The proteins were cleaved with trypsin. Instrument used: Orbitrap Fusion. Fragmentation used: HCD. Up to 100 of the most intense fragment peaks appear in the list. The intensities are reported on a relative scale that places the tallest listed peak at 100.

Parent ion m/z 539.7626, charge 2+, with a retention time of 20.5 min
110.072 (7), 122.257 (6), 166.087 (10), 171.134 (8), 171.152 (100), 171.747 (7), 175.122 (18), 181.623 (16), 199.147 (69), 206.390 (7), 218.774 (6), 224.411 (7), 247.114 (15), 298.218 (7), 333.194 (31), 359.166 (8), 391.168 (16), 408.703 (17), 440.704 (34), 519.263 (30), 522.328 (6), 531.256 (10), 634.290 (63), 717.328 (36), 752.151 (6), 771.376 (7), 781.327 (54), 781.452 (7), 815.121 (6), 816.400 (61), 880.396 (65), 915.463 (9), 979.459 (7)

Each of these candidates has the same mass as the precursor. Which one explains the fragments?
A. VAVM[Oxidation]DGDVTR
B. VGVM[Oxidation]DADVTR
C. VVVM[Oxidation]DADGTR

C
Number of matched b and y ions: 2 for A, 2 for B and 10 for C.

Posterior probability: 0.99
Ion assignments: 171.152 = a2, 175.122 = y1, 199.147 = b2, 247.114 = internal VM[Oxidation], 298.218 = b3, 333.194 = y3, 359.166 = y7-64^2, 391.168 = y7^2, 408.703 = y8-64^2, 440.704 = y8^2, 519.263 = y5, 531.256 = precursor-17^2, 634.290 = y6, 717.328 = y7-64, 781.327 = y7, 816.400 = y8-64, 880.396 = y8, 915.463 = y9-64, 979.459 = y9